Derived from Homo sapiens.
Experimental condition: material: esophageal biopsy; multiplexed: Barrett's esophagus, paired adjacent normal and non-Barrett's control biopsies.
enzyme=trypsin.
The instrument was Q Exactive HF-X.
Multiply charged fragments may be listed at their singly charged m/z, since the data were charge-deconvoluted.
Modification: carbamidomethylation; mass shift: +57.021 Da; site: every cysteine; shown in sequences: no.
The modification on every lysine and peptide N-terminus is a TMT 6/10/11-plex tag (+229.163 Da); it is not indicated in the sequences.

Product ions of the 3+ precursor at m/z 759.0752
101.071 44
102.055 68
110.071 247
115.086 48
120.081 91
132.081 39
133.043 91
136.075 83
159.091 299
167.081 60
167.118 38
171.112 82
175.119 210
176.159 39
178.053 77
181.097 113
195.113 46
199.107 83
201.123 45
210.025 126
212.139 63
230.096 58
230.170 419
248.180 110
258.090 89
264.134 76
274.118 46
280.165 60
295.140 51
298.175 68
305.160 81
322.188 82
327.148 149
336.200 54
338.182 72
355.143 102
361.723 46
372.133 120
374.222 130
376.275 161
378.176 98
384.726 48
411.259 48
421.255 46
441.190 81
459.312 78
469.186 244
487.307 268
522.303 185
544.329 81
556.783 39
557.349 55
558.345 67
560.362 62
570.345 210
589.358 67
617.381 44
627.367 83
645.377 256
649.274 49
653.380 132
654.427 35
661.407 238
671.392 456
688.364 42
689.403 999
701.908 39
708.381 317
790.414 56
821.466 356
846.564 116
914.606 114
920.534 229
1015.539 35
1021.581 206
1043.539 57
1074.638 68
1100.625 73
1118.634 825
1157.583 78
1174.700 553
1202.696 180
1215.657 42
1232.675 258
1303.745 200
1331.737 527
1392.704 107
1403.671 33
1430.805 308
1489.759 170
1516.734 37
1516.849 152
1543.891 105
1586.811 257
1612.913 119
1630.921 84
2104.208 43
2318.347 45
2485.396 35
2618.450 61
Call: GSLTTPPCNPTVLWTVFR (confident)
Modified residues: only the fixed ones; Molecular formula: C101[13C]4H164N25[15N]O28S; Theoretical neutral mass: 2274.2034 Da; Precursor mass error: +0.2 ppm; Explained intensity: 58%; Bonds covered: 15 of 17; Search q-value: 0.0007; Protein match: Carbonic anhydrase 12 (CA12, O43570); Taxon: Homo sapiens; Measured neutral mass: 2274.204 Da; Order not shown by the fragments: G1-S2
Fragment assignments: b5 (689.403), y9 (1118.634), b5-H2O (671.392), cleaved tag (230.170), y6 (821.466), y5 (708.381), immonium W (159.091), b3 (487.307), y10 (1232.675), y13 (1586.811), internal PPCN (469.186), a5 (661.407), y7 (920.534), y1 (175.119), b4-H2O (570.345), y8 (1021.581), y4 (522.303), y12 (1489.759), b2 (374.222), internal PCN (372.133), internal TP-H2O (181.097), y11 (1392.704), internal PPC (355.143), immonium F (120.081), immonium C(cam) (133.043), internal PC (258.090), internal TP (199.107), y2 (322.188), internal TP-CO (171.112), y2-NH3 (305.160), b9 (1157.583), a3 (459.312), y9-H2O (1100.625), internal PTV (298.175), internal PTV-H2O (280.165), internal PC-CO (230.096), b8 (1043.539), internal PTVL (411.259), y3 (421.255), internal PP (195.113), internal SL (201.123), y10-NH3 (1215.657), internal PP-CO (167.118), a8 (1015.539)